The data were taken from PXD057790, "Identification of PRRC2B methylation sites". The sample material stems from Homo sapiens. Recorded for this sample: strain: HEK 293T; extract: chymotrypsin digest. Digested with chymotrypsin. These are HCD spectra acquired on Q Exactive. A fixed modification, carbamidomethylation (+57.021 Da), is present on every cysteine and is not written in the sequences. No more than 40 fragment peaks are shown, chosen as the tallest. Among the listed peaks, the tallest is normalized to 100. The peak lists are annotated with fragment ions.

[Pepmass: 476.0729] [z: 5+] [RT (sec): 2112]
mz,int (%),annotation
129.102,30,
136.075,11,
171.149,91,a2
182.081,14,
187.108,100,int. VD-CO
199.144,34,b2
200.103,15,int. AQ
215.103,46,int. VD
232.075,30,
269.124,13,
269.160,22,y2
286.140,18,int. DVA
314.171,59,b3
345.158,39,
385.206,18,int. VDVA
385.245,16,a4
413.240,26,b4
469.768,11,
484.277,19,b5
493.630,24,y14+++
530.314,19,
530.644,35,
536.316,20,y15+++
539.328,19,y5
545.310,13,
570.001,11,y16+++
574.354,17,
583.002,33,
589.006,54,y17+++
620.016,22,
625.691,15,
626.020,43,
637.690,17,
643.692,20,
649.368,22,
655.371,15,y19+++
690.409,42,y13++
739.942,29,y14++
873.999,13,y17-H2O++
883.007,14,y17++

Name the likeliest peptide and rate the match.
- VVDVAQGTQVTGRKADVIKAAHL	0.99

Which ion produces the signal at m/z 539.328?
Ion y5 is the peak at m/z 539.328: the last 5 residues (KAAHL), charge 1+.

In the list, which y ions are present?
y2, y5, y13, y14, y15, y16, y17 and y19.